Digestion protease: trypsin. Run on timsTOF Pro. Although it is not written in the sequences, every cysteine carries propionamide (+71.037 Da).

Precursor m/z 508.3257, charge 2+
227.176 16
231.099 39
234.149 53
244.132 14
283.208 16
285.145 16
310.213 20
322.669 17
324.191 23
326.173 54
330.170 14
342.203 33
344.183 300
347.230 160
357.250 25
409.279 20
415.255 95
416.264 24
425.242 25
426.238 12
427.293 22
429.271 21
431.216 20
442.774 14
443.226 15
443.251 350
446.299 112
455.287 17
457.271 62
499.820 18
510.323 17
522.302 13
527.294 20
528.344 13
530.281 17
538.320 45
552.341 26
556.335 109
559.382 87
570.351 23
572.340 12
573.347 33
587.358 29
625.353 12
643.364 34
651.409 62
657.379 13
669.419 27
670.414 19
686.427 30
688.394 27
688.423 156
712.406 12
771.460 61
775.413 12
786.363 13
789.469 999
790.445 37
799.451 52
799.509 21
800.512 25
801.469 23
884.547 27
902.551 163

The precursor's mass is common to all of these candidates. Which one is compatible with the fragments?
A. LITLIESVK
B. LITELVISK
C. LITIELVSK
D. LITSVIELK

Choice B (LITELVISK). Ion types: b and y; matched: 4 for A, 10 for B, 7 for C and 5 for D.

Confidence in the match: very strong, 99%
Matched peaks: 347.230 (y3); 446.299 (y4); 559.382 (y5); 688.423 (y6); 789.469 (y7); 902.551 (y8); 227.176 (b2); 457.271 (b4); 570.351 (b5); 669.419 (b6); 429.271 (y4-NH3); 670.414 (y6-H2O); 771.460 (y7-H2O); 884.547 (y8-H2O); 442.774 (y8-H2O 2+); 310.213 (b3-H2O); 552.341 (b5-H2O); 651.409 (b6-H2O); 231.099 (int TE); 324.191 (int ELV-H2O); 326.173 (int ITE-H2O); 342.203 (int ELV); 344.183 (int ITE); 443.251 (int TELV); 455.287 (int ELVI)